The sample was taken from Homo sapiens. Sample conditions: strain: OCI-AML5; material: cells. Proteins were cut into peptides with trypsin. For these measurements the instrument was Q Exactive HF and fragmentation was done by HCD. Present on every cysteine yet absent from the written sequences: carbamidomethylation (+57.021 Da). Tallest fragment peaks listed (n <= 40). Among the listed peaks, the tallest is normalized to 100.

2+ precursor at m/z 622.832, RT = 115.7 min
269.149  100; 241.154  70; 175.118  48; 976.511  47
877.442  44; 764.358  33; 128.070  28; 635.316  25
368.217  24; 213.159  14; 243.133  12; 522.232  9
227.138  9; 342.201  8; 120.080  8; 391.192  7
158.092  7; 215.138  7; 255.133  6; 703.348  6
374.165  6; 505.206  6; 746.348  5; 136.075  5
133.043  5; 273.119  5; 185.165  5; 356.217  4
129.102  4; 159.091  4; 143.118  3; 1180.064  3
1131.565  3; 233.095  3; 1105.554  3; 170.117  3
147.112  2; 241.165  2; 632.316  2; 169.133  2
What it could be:
#1 [Delta:H(2)C(2)]-IEVIEIMTDR [fairly high]
Monoisotopic mass: 1243.6482 Da
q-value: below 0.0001
Observed mass: 1243.649 Da
Ions assigned:
  158.092 y(1)-NH3
  175.118 y(1)
  185.165 int VI-CO
  213.159 int VI
  215.138 int IE-CO
  233.095 int MT
  241.154 a(2)
  243.133 int IE
  269.149 b(2)
  273.119 y(2)-NH3
  342.201 int EVI
  356.217 int IEI
  368.217 b(3)
  374.165 y(3)-NH3
  391.192 y(3)
  505.206 y(4)-NH3
  522.232 y(4)
  635.316 y(5)
  746.348 y(6)-H2O
  764.358 y(6)
  877.442 y(7)
  976.511 y(8)
  1105.554 y(9)